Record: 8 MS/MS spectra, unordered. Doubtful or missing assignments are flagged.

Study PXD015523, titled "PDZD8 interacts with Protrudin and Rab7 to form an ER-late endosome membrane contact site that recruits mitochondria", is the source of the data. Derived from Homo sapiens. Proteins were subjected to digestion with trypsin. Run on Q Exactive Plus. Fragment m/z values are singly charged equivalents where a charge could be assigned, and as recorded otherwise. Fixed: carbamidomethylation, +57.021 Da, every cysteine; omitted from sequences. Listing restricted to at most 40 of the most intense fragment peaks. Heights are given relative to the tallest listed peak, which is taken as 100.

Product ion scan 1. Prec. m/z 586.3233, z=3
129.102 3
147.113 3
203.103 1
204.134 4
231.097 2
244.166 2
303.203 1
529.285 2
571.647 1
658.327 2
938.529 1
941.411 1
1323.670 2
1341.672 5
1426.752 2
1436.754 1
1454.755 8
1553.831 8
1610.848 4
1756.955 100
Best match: TRRDEPTGEVLSLVGK
Assignment confidence: good
Chemical formula: C74H129N23O26 | Share of listed intensity explained: 93% | Bond coverage: 6 of 15 | Protein match: U5 small nuclear ribonucleoprotein 200 kDa helicase (SNRNP200, O75643)
Fragment annotation: 147.113 [y1] | 204.134 [y2] | 303.203 [y3] | 529.285 [b4] | 658.327 [b5] | 1341.672 [b12] | 1454.755 [b13] | 1553.831 [b14] | 1610.848 [b15] | 129.102 [y1-H2O] | 1323.670 [b12-H2O] | 1436.754 [b13-H2O] | 1756.955 [prec]

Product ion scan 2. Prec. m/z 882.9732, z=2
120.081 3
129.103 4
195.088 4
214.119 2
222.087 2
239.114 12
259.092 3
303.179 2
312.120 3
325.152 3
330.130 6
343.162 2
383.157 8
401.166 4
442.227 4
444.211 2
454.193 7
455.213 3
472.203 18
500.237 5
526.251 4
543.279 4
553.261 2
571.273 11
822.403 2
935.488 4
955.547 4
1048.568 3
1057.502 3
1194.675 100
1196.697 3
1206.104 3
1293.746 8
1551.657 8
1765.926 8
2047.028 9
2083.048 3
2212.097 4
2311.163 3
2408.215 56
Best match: EEAAAVPAAAPDDLALLK
Assignment confidence: good
Chemical formula: C78H129N19O27 | Share of listed intensity explained: 56% | Bond coverage: 6 of 17 | Protein match: Protein LYRIC (MTDH, Q86UE4)
Fragment annotation: 955.547 [y9] | 1194.675 [y12] | 1293.746 [y13] | 259.092 [b2] | 330.130 [b3] | 401.166 [b4] | 472.203 [b5] | 571.273 [b6] | 129.103 [y1-H2O] | 312.120 [b3-H2O] | 383.157 [b4-H2O] | 454.193 [b5-H2O] | 553.261 [b6-H2O] | 444.211 [a5] | 543.279 [a6] | 214.119 [int. AAA] | 343.162 [int. EAAA]

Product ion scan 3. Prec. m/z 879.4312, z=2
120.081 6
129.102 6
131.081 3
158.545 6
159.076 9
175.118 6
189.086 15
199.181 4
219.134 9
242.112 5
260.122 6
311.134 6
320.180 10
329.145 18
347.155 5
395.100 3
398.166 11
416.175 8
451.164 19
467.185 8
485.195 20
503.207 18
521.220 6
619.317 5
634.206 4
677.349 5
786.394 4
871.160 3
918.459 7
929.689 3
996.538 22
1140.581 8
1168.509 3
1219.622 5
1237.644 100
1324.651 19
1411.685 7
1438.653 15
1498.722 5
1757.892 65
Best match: SATSSSPGSPLHSLETSL
Assignment confidence: fair
Next best: SATSSSPGSPIHSLETSL [speculative]
Fragment annotation for the leading candidate: 219.134 [y2] | 320.180 [y3] | 786.394 [y7] | 996.538 [y9] | 1140.581 [y11] | 1237.644 [y12] | 619.317 [y12^2+] | 1324.651 [y13] | 1411.685 [y14] | 1498.722 [y15] | 159.076 [b2] | 260.122 [b3] | 347.155 [b4] | 521.220 [b6] | 1438.653 [b15] | 1219.622 [y12-H2O] | 242.112 [b3-H2O] | 329.145 [b4-H2O] | 416.175 [b5-H2O] | 503.207 [b6-H2O] | 131.081 [a2] | 189.086 [int. TS]

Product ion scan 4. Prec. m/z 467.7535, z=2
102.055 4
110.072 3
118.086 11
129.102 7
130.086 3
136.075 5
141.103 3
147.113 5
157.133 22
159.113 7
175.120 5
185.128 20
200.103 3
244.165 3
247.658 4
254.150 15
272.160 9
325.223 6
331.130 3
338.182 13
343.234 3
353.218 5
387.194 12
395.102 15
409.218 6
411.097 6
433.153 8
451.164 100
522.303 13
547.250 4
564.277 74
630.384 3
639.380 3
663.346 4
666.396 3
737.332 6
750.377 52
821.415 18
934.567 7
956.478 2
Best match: LASVPEYR
Assignment confidence: firm
Chemical formula: C42H67N11O13 | Share of listed intensity explained: 51% | Bond coverage: 6 of 7 | Protein match: Forkhead box protein K1 (FOXK1, P85037)
Fragment annotation: 175.120 [y1] | 338.182 [y2] | 564.277 [y4] | 663.346 [y5] | 750.377 [y6] | 821.415 [y7] | 185.128 [b2] | 272.160 [b3] | 547.250 [y4-NH3] | 254.150 [b3-H2O] | 353.218 [b4-H2O] | 157.133 [a2] | 244.165 [a3] | 102.055 [imm(E)] | 136.075 [imm(Y)]

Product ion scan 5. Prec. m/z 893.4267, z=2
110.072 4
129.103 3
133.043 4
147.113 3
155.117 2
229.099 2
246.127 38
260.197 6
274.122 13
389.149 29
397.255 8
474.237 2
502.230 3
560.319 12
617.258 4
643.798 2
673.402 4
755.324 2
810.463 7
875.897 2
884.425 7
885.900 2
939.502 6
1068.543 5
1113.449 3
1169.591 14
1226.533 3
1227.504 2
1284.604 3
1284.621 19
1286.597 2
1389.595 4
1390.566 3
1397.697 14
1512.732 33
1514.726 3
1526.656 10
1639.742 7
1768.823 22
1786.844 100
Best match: CIDLDTEEHIYHLK
Assignment confidence: firm
Chemical formula: C78H120N20O26S | Share of listed intensity explained: 64% | Bond coverage: 12 of 13 | Protein match: Oxysterol-binding protein-related protein 3 (OSBPL3, Q9H4L5)
Fragment annotation: 147.113 [y1] | 260.197 [y2] | 397.255 [y3] | 560.319 [y4] | 673.402 [y5] | 810.463 [y6] | 939.502 [y7] | 1068.543 [y8] | 1169.591 [y9] | 1284.621 [y10] | 1397.697 [y11] | 1512.732 [y12] | 274.122 [b2] | 389.149 [b3] | 502.230 [b4] | 617.258 [b5] | 1113.449 [b9] | 1226.533 [b10] | 1389.595 [b11] | 1526.656 [b12] | 1639.742 [b13] | 129.103 [y1-H2O] | 133.043 [a1] | 246.127 [a2] | 474.237 [a4] | 884.425 [prec-H2O^2+] | 110.072 [imm(H)]

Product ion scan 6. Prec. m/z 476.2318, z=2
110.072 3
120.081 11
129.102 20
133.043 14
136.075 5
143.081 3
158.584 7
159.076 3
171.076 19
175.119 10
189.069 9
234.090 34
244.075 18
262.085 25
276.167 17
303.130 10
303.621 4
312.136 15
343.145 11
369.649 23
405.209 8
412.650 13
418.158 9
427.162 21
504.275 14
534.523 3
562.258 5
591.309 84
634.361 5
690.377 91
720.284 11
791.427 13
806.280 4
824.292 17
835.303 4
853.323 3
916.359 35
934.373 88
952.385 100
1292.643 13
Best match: CTVSVETR
Assignment confidence: firm
Chemical formula: C37H66N12O15S | Share of listed intensity explained: 42% | Bond coverage: 7 of 7 | Protein match: Unconventional myosin-Id (MYO1D, O94832)
Fragment annotation: 175.119 [y1] | 276.167 [y2] | 405.209 [y3] | 504.275 [y4] | 591.309 [y5] | 690.377 [y6] | 791.427 [y7] | 262.085 [b2] | 244.075 [b2-H2O] | 343.145 [b3-H2O] | 133.043 [a1] | 234.090 [a2]

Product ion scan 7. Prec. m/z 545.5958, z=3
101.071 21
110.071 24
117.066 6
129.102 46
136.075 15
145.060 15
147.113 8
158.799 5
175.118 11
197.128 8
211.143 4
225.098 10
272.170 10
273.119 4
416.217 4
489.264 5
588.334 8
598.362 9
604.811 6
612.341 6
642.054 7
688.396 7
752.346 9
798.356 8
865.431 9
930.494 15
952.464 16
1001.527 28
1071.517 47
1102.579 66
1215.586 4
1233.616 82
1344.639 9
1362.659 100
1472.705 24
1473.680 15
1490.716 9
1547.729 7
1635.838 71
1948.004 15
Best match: SGQEMTAVMQSGRPR
Assignment confidence: firm
Chemical formula: C64H111N23O23S2 | Share of listed intensity explained: 55% | Bond coverage: 10 of 14 | Protein match: Transmembrane and coiled-coil domains protein 1 (TMCC1, O94876)
Fragment annotation: 175.118 [y1] | 272.170 [y2] | 416.217 [y7^2+] | 930.494 [y8] | 1001.527 [y9] | 1102.579 [y10] | 1233.616 [y11] | 1362.659 [y12] | 1490.716 [y13] | 1547.729 [y14] | 145.060 [b2] | 273.119 [b3] | 1344.639 [y12-H2O] | 1472.705 [y13-H2O] | 1473.680 [y13-NH3] | 117.066 [a2] | 101.071 [imm(Q)]

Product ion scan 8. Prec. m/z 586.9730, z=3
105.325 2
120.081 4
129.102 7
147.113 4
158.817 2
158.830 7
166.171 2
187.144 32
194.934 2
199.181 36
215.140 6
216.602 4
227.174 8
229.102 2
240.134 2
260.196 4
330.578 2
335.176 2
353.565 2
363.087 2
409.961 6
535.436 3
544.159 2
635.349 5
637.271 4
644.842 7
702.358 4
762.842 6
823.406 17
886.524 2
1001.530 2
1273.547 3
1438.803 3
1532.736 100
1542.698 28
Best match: LIEDGRGCEVIQEIK
Assignment confidence: good
Chemical formula: C74H127N21O26S | Share of listed intensity explained: 57% | Bond coverage: 6 of 14 | Protein match: RNA-binding protein RO60 (RO60, P10155)
Fragment annotation: 147.113 [y1] | 260.196 [y2] | 644.842 [y11^2+] | 702.358 [y12^2+] | 1532.736 [y13] | 823.406 [y14^2+] | 227.174 [b2] | 129.102 [y1-H2O] | 199.181 [a2]